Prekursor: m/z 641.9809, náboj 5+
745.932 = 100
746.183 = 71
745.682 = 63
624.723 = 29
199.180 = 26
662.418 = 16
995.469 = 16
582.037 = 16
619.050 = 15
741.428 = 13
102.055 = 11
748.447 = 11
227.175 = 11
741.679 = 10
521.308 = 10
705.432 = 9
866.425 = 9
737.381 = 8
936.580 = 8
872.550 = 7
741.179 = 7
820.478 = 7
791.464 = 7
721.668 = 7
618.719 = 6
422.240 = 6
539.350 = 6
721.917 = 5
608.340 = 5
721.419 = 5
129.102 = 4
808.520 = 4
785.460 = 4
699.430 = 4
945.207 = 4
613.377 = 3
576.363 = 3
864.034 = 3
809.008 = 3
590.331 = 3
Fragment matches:
808.520: y14^2
539.350: y14^3
872.550: y15^2 +Q
582.037: y15^3
936.580: y16^2 +Q
624.723: y16^3
662.418: y17^3 +I
705.432: y18^3 +E
748.447: y19^3 +E
791.464: y20^3 +E
820.478: y21^3 +S
227.175: b2 +LL
129.102: y1-18
864.034: y15-17^2
199.180: a2
422.240: int. PPLN
521.308: int. PPLNV
608.340: int. PPLNVS
102.055: imm(E)
Proposed peptide: LLPPLNVSEEEIQQALAIIRRVLKTYAK
Reliability: fairly confident
Mods: none
Molecular formula: C146H249N39O41
Calculated monoisotopic mass: 3204.8598 Da
Error: +2.6 ppm
Intensity explained: 35%
Cleavages seen: 9 of 27
Protein match: Acetylornithine and succinylornithine aminotransferase (Amuc_0872, B2UQH0)
Location: 391-418

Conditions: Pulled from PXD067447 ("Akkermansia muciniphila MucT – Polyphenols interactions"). The sample was sourced from Akkermansia muciniphila ATCC BAA-835. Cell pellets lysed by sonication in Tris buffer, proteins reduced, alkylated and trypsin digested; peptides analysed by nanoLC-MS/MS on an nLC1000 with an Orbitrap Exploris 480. Conditions of this sample: strain: MucT (ATCC BAA-835); material: cells; medium: basal medium; treatment: vehicle control; time: 21 h. Proteins were subjected to digestion with trypsin. Acquired on Orbitrap Exploris 480 with HCD.